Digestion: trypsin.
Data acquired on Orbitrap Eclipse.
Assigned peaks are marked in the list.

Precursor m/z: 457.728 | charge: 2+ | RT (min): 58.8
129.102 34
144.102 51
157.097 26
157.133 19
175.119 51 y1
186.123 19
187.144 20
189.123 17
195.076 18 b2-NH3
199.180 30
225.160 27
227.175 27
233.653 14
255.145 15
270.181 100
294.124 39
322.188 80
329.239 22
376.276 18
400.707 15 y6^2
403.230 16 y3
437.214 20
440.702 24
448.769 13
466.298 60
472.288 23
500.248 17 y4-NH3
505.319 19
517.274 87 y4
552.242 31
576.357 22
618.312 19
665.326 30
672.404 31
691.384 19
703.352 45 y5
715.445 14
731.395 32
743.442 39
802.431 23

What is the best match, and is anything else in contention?
NPWNLDR [99%]

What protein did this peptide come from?
Glutamyl-tRNA(Gln) amidotransferase subunit A (gatA, P9WQA1), residues 145 to 151.

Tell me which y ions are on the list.
y1, y3, y4, y5 and y6.

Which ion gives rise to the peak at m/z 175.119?
The annotation at m/z 175.119 is y1, which stands for the last residue (R), charge 1+.